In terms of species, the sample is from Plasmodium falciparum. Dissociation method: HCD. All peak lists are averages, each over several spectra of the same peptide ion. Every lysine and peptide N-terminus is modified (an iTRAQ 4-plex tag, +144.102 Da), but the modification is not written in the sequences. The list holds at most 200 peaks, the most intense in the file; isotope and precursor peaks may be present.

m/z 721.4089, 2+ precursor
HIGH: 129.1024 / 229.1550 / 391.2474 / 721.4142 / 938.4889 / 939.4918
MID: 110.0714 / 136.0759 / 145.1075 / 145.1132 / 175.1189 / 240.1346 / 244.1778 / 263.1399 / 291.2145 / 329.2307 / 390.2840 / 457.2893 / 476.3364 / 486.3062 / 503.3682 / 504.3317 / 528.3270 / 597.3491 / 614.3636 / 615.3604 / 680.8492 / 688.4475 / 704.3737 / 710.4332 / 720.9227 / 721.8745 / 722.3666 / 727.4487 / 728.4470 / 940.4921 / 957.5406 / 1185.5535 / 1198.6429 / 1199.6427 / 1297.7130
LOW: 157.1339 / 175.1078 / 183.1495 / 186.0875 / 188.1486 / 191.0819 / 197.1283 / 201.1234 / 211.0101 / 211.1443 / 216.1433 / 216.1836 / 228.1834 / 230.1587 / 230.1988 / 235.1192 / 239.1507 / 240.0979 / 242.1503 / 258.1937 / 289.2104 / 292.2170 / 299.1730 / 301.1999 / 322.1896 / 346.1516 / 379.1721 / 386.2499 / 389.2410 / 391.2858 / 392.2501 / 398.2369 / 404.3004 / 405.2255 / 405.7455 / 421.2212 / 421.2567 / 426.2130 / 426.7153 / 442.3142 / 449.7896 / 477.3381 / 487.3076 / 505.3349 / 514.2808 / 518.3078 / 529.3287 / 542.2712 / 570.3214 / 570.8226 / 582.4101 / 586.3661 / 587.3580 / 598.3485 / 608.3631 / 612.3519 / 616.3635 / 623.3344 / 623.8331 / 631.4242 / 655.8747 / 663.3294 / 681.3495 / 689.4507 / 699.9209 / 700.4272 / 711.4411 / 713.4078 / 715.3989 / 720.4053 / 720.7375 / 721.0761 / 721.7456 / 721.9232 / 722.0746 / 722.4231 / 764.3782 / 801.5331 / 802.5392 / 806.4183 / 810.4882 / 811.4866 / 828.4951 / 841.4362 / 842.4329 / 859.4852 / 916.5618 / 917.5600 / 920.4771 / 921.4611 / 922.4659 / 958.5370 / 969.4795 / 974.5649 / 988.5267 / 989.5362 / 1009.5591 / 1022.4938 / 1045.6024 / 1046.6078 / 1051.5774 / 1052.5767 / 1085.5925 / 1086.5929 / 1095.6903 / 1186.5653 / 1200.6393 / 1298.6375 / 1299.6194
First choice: VFIPHGLIMDR
Confidence in the match: confident, 99%
Runners-up: n/a
Modified residues: only the fixed ones | Elemental formula: C64[13C]3H108N17[15N]O15S | Calculated mass: 1440.8033 Da | Order taken from the database: L7-D10
Explained peaks:
938.49 → y8
939.49 → y8 13C
721.41 → precursor 2+
391.25 → b2
175.12 → y1
145.11 → cleaved tag
504.33 → b3
244.18 → b1
110.07 → imm(H)
1198.64 → y10
476.34 → a3
940.49 → y8 13C2
704.37 → y6
1199.64 → y10 13C
921.46 → y8-NH3
841.44 → y7
216.18 → a1
1051.58 → y9
721.92 → precursor 2+ 13C
421.26 → int(HGLI)
392.25 → b2 13C
405.23 → int(IPHG)
1052.58 → y9 13C
722.42 → precursor 2+ 13C2
842.43 → y7 13C
505.33 → b3 13C
920.48 → y8-H2O
518.31 → int(PHGLI)
421.22 → y7 2+
922.47 → y8-NH3 13C
477.34 → a3 13C
1200.64 → y10 13C2
398.24 → b6 2+